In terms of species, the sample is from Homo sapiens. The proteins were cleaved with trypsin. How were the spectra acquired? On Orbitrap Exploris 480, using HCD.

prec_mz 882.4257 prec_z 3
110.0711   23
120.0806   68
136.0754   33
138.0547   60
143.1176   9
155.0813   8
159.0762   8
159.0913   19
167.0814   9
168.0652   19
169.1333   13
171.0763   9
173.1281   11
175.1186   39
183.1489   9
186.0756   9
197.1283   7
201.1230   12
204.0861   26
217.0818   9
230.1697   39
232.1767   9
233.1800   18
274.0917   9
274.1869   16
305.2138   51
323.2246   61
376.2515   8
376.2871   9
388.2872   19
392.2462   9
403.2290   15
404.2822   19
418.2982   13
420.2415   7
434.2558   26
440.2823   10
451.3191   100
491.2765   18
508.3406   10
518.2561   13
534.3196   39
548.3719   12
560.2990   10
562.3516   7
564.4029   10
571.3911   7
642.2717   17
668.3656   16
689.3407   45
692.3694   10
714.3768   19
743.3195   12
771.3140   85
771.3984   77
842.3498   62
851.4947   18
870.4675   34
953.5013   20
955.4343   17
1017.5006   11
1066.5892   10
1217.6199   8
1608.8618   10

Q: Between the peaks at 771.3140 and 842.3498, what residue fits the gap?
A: It works out to 71.0358, which fits alanine (A) (residue mass 71.0371).

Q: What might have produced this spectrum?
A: (+304.21)-EGC(+47.98)EAIVDTGTSLM(+15.99)VGPVDEVR (90%)

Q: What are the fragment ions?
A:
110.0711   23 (?)
120.0806   68 (?)
136.0754   33 (?)
138.0547   60 (?)
143.1176   9 (?)
155.0813   8 (?)
159.0762   8 (?)
159.0913   19 (?)
167.0814   9 (?)
168.0652   19 (?)
169.1333   13 (?)
171.0763   9 (?)
173.1281   11 (?)
175.1186   39 (y1)
183.1489   9 (?)
186.0756   9 (?)
197.1283   7 (?)
201.1230   12 (?)
204.0861   26 (?)
217.0818   9 (?)
230.1697   39 (?)
232.1767   9 (?)
233.1800   18 (?)
274.0917   9 (?)
274.1869   16 (y2)
305.2138   51 (whole tag)
323.2246   61 (?)
376.2515   8 (?)
376.2871   9 (?)
388.2872   19 (?)
392.2462   9 (?)
403.2290   15 (y3)
404.2822   19 (?)
418.2982   13 (?)
420.2415   7 (?)
434.2558   26 (b1)
440.2823   10 (?)
451.3191   100 (?)
491.2765   18 (b2)
508.3406   10 (?)
518.2561   13 (y4)
534.3196   39 (?)
548.3719   12 (?)
560.2990   10 (?)
562.3516   7 (?)
564.4029   10 (?)
571.3911   7 (?)
642.2717   17 (b3)
668.3656   16 (?)
689.3407   45 (?)
692.3694   10 (?)
714.3768   19 (y6)
743.3195   12 (a4)
771.3140   85 (b4)
771.3984   77 (y7)
842.3498   62 (b5)
851.4947   18 (?)
870.4675   34 (y8)
953.5013   20 (y9-CH4SO)
955.4343   17 (b6)
1017.5006   11 (y9)
1066.5892   10 (y10-CH4SO)
1217.6199   8 (y11)
1608.8618   10 (?)

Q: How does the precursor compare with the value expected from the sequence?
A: Using the theoretical m/z of 882.4250, one obtains an error of +0.8 ppm.

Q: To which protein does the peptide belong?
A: Cathepsin D (CTSD, P07339), residues 288 to 309.

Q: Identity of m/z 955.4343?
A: m/z 955.4343, ion b6, the first 6 residues (EGCEAI), charge 1+.